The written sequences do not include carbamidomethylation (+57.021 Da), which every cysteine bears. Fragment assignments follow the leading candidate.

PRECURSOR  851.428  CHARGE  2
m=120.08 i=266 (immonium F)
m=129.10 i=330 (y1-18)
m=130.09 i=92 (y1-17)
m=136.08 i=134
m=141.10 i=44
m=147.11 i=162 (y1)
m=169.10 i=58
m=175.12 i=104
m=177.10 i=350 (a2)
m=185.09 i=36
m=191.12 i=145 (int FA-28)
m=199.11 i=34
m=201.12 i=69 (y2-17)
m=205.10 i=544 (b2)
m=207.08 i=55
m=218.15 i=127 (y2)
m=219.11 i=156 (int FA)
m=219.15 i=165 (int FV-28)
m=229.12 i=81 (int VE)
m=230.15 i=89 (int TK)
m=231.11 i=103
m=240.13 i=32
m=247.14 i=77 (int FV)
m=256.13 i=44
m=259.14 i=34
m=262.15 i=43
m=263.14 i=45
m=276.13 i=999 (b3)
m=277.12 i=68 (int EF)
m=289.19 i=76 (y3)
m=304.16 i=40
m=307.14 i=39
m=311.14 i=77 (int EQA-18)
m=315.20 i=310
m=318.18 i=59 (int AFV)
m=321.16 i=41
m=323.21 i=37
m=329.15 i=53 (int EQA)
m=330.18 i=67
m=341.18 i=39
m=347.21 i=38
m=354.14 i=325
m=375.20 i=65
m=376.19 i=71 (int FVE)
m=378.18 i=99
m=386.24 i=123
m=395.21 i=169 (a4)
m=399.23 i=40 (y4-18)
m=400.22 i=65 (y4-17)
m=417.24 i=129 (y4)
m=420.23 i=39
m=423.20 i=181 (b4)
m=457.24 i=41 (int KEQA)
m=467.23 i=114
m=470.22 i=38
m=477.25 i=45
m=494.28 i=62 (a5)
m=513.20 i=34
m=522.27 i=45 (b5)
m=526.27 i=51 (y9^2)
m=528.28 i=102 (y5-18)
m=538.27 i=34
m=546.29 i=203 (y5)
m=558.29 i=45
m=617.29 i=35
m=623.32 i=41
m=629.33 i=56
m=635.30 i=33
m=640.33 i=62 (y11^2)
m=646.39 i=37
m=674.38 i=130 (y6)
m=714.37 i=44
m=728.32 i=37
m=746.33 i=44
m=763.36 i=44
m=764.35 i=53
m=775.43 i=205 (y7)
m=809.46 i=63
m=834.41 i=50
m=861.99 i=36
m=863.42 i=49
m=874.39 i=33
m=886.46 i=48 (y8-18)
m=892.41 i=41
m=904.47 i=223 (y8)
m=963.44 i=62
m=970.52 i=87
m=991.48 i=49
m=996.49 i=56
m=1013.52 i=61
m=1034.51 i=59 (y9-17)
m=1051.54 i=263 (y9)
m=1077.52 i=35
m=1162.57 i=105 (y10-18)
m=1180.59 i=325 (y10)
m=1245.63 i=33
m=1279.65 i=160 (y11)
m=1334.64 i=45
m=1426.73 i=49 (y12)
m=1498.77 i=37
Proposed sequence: GFAFVEFETKEQAAK
Estimated confidence: firm
Modifications: none
Formula: C79H116N18O24
Monoisotopic mass: 1700.8410 Da
Backbone bonds with an ion: 13 of 14
Protein match: La-related protein 7 (LARP7, Q4G0J3)
Organism: Homo sapiens
Neutral mass: 1700.841 Da
Order not shown by the fragments: G1-F2

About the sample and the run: Sample from Homo sapiens. Recorded for this sample: clinical group: histologically normal; time: fetal; material: ovary; extract: basic reversed-phase peptide fractionation; method: basic reversed-phase fractionation, LTQ Orbitrap Elite; fraction: 21. Digestion protease: trypsin. Ions fragmented via HCD.